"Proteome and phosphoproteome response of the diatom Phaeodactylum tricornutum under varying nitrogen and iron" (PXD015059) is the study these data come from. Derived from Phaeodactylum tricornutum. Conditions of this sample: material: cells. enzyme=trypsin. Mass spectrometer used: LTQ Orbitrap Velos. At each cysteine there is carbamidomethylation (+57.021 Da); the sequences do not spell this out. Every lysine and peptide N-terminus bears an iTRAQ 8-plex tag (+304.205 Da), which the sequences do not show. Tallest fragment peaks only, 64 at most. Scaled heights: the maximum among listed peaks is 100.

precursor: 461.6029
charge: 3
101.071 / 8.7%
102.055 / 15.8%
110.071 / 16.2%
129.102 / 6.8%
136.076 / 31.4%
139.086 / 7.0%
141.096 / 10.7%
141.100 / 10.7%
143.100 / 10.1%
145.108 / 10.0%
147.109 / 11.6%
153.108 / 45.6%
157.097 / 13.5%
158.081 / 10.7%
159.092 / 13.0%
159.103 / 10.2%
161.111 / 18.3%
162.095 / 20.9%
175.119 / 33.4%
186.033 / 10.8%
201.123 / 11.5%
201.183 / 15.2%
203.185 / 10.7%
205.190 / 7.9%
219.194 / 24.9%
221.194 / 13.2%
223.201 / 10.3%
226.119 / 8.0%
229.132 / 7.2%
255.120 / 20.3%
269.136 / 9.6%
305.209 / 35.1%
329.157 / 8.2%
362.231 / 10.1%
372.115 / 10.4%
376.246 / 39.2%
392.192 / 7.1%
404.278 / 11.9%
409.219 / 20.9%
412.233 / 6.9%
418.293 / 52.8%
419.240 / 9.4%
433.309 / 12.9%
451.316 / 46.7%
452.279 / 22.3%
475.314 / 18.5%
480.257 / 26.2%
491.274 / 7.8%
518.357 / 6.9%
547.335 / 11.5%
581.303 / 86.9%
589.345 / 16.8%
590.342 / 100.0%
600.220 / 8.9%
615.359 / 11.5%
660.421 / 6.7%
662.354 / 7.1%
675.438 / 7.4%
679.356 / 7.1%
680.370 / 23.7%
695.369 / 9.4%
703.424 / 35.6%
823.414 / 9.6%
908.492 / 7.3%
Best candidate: AVDLVTAYAR (confidence 0.99)
Mods: only the fixed ones
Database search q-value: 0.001
Protein: AAA+ ATPase domain-containing protein (PTTT1_LOCUS14987, A0A8J9X3B3)
Taxon: Phaeodactylum tricornutum
Neutral mass: 1381.787 Da
Order not fixed by the main ion series: Y8-A9
Ions assigned: 136.08 = imm Y; 175.12 = y1; 229.13 = y2-17; 305.21 = cleaved tag; 376.25 = b1; 392.19 = y3-17; 409.22 = y3; 475.31 = b2; 480.26 = y4; 581.30 = y5; 590.34 = b3; 662.35 = y6-18; 680.37 = y6; 703.42 = b4; 908.49 = y8